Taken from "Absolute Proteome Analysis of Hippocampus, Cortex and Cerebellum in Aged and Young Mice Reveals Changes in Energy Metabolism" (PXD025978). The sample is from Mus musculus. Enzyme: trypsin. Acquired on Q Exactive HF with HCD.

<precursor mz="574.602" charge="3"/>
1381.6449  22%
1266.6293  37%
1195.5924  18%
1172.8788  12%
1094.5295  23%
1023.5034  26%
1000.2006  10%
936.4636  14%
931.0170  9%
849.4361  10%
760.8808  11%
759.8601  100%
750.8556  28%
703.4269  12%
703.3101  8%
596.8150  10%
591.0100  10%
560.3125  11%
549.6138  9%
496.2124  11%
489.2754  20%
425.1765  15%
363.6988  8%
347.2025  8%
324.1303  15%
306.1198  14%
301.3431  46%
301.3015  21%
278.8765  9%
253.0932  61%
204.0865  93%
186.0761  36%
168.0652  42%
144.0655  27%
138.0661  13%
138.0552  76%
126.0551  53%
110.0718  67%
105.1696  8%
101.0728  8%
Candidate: HDATASSSTTAAATAR plus O-linked sugar of composition HexNAc1 (+203.079 Da), site not determined
Confidence: fairly confident
Explained peaks:
1381.6449  22% "y15"
1266.6293  37% "y14"
1195.5924  18% "y13"
1172.8788  12% "?"
1094.5295  23% "y12"
1023.5034  26% "y11"
1000.2006  10% "?"
936.4636  14% "y10"
931.0170  9% "?"
849.4361  10% "y9"
760.8808  11% "?"
759.8601  100% "Y0²⁺"
750.8556  28% "?"
703.4269  12% "?"
703.3101  8% "?"
596.8150  10% "?"
591.0100  10% "?"
560.3125  11% "y6"
549.6138  9% "?"
496.2124  11% "b5"
489.2754  20% "y5"
425.1765  15% "b4"
363.6988  8% "?"
347.2025  8% "y3"
324.1303  15% "b3"
306.1198  14% "b3-H2O"
301.3431  46% "?"
301.3015  21% "?"
278.8765  9% "?"
253.0932  61% "b2"
204.0865  93% "oxonium HexNAc"
186.0761  36% "oxonium HexNAc-H2O"
168.0652  42% "oxonium HexNAc-2H2O"
144.0655  27% "oxonium HexNAc fragment"
138.0661  13% "?"
138.0552  76% "oxonium HexNAc fragment"
126.0551  53% "?"
110.0718  67% "imm. H"
105.1696  8% "?"
101.0728  8% "?"